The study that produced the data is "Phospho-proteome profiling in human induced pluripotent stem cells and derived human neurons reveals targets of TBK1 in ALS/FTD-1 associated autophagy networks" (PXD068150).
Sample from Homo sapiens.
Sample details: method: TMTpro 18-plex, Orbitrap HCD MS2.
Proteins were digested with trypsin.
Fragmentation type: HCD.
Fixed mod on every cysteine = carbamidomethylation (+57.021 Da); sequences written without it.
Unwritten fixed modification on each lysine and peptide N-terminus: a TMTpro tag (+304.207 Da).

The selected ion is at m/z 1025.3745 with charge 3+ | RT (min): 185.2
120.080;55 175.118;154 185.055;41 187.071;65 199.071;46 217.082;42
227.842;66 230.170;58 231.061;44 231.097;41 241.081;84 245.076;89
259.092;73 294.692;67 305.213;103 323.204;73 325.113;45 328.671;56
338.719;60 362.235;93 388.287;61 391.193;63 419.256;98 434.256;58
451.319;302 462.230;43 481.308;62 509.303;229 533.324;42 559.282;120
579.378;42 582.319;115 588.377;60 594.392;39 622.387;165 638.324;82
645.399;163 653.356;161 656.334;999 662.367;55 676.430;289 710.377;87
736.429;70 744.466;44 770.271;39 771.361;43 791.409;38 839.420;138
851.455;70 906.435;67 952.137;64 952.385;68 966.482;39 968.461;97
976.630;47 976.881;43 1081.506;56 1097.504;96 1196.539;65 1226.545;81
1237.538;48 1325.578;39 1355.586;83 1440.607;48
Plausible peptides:
1. NYAGEEEEEGS(ph)GS(ph)S(ph)EGFDPPATDR (0.90)
PTMs: phosphorylation on S11, phosphorylation on S13 and phosphorylation on S14
Chemical formula: C111[13C]7H176N29[15N]2O59P3
Calculated monoisotopic mass: 3073.1113 Da
Precursor mass error: -3.1 ppm
Bond coverage: 15 of 23
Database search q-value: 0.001
From protein: Y-box-binding protein 3 (YBX3, P16989)
Position in protein: 191-214
Species: Homo sapiens
Measured neutral mass: 3073.102 Da
Identified fragments: 120.08 = F immonium, 175.12 = y1, 187.07 = internal-GE, 199.07 = internal-TD-H2O, 217.08 = internal-TD, 231.10 = internal-EE-CO, 241.08 = internal-EE-H2O, 259.09 = internal-EE, 305.21 = tag ion, 328.67 = y6^2, 391.19 = y3, 419.26 = b1, 462.23 = y4, 559.28 = y5, 582.32 = b2, 638.32 = y6-H2O, 653.36 = b3, 656.33 = y6, 710.38 = b4, 771.36 = y7, 839.42 = b5, 968.46 = b6, 1097.50 = b7, 1226.55 = b8, 1355.59 = b9